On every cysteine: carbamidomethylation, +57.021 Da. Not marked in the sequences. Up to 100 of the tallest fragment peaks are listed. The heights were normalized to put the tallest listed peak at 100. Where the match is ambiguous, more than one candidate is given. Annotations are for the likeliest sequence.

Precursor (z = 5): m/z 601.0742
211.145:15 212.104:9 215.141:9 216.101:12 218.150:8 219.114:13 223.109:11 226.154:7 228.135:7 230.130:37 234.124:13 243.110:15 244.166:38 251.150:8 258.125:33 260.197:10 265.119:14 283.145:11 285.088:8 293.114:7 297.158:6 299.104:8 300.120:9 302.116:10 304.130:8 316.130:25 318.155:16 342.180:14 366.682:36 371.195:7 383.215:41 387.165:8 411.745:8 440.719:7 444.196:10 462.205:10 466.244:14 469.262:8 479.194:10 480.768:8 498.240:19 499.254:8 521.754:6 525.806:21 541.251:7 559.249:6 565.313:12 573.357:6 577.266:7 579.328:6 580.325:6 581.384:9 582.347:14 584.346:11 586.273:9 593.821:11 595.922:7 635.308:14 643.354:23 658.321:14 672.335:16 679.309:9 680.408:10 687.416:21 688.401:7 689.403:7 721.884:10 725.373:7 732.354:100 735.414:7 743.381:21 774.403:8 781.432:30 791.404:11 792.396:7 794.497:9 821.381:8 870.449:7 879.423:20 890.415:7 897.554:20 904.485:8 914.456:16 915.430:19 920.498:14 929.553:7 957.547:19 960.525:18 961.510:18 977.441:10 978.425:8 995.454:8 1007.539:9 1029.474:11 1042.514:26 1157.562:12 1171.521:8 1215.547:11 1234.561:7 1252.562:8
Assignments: a2+ 230.130; b2+ 258.125; y5++ 318.155; y6++ 366.682; y3+ 383.215; int AWE 387.165; int WEY 479.194; y4+ 498.240; y8++ 521.754; y9-H2O++ 577.266; y9++ 586.273; y5+ 635.308; y10++ 679.309; y6+ 732.354; y7+ 879.423; b8+ 915.430; y24+++ 977.441; y9+ 1171.521; b11-H2O+ 1234.561; b11+ 1252.562
Top candidate: AWGTVREDYSSYGTAWEYFPHDHAR, confident, 99%
PTMs: none | Elemental formula: C137H181N37O41 | Theoretical neutral mass: 3000.3216 Da | Mass error: +4.3 ppm | Backbone bonds with an ion: 12 of 24 | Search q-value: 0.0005 | Source protein: Mannosylglycerate hydrolase MGH1-like glycoside hydrolase domain-containing protein (NITMOv2_0996, A0A0K2G902) | Residues: 42-66 | Residues the ladder does not order: G3-D8, Y9-S11, Y12-A15, H23-R25

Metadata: The sample was obtained from Nitrospira moscoviensis. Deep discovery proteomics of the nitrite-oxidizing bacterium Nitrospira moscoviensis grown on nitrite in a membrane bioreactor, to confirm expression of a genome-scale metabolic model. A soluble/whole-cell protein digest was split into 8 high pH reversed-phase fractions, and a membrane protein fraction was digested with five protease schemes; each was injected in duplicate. Sample details: strain: M-1; genome: NZ_CP011801.1; material: cells; medium: NOB mineral salts medium with nitrite; setting: membrane bioreactor, steady state; extract: membrane protein fraction (DDM solubilised). Proteins were digested with trypsin. Instrument: Q Exactive.